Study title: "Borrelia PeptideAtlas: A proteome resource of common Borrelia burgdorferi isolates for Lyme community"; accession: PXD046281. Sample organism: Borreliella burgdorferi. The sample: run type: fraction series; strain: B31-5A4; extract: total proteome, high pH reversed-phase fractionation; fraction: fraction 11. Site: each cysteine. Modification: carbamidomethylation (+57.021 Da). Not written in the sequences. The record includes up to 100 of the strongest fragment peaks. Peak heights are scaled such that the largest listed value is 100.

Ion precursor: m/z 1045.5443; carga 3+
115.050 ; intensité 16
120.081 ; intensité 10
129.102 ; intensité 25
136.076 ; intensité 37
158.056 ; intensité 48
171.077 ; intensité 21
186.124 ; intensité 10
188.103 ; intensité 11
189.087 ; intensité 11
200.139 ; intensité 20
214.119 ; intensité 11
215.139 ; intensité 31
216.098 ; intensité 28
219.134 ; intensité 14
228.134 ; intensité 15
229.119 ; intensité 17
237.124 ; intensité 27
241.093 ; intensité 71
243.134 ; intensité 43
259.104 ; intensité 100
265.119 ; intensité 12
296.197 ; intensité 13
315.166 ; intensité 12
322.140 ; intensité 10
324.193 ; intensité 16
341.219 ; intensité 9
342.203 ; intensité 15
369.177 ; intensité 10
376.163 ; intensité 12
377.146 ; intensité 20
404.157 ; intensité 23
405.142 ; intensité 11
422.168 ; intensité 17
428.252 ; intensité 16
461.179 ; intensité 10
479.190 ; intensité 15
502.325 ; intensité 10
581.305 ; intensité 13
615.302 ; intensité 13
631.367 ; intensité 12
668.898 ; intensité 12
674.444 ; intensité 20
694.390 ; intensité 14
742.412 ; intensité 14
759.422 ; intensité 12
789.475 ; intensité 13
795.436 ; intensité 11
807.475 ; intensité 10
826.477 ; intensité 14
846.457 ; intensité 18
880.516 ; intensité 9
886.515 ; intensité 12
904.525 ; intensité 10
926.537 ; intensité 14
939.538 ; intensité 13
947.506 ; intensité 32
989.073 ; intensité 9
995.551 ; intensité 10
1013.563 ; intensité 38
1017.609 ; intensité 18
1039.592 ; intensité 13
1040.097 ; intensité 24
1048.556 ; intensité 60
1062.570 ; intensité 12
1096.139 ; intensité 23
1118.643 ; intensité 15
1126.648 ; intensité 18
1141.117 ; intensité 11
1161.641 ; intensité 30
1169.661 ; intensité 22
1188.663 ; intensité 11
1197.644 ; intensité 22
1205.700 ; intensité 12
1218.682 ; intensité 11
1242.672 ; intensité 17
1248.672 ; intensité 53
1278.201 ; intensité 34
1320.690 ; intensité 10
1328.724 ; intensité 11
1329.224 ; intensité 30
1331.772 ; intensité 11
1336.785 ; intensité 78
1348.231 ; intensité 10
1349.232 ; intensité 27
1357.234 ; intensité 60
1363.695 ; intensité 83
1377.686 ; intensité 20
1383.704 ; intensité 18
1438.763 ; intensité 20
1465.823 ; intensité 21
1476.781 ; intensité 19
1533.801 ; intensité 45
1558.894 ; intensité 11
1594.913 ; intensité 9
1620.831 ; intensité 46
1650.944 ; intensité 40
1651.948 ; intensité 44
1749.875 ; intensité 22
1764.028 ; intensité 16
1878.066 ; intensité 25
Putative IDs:
* (ac)-N(deam)TYGTGCFLTVNIGKEPIISHDKLLTSI (99%)
Elemental formula: C140H224N34O45S | Monoisotopic mass: 3133.6006 Da | Cleavages seen: 18 of 27 | Residues whose order the peaks leave open: N1-T2, G6-F8, G14-K15, P17-I18, K23-T26, S27-I28
Fragment ions: y12 (1336.785), y25++ (1357.234), y15 isotope (1651.948), y15 (1650.944), y9 (1013.563), immonium Y (136.076), y23++ (1278.201), y24++ isotope (1329.224), internal GTG (216.098), y17 (1878.066), y19++ isotope (1040.097), y20++ (1096.139), y13 (1465.823), y6 (674.444), y26++ (1438.763), y10 (1126.648), y16 (1764.028), internal LTVN (428.252), y8 (926.537), y2 (219.134), y19++ (1039.592), y7 (789.475), y17++ (939.538), y12++ (668.898), internal TVN (315.166), y24++ (1328.724), y25-H2O++ (1348.231), internal TYG (322.140), immonium F (120.081), y9-H2O (995.551), y18++ (989.073)